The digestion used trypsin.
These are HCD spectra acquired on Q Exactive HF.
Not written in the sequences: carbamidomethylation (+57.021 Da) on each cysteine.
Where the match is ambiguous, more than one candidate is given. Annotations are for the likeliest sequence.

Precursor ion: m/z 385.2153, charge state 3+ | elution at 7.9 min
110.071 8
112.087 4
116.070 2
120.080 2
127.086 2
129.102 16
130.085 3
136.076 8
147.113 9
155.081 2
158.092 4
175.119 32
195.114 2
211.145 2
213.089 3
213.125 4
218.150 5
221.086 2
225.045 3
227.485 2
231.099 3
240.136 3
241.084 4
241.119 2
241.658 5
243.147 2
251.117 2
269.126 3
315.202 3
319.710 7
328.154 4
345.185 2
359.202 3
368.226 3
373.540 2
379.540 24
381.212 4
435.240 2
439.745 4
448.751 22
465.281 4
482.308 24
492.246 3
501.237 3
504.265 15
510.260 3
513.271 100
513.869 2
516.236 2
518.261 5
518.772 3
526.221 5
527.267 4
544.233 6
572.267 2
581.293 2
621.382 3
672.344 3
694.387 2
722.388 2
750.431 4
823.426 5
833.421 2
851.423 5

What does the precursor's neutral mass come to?
The value is 1152.624 Da, the product of (m/z − 1.00728) and 3.

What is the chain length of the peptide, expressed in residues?
A total of 9 residues.

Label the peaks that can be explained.
175.119	y(1)
482.308	y(4)
241.658	y(4)(2+)
319.710	y(5)(2+)
448.751	y(7)(2+)
513.271	y(8)(2+)
516.236	b(4)
158.092	y(1)-NH3
368.226	y(3)-NH3
465.281	y(4)-NH3
621.382	y(5)-NH3
750.431	y(6)-NH3
439.745	y(7)-H2O(2+)
504.265	y(8)-H2O(2+)
240.136	b(2)-H2O
241.119	b(2)-NH3
328.154	b(5)-NH3(2+)
379.540	precursor-NH3(3+)
195.114	int(PP)
211.145	int(PL)
544.233	int(EEER)
112.087	immonium R-NH3

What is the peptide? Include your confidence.
1. KEEERPPLR (prob. 0.99)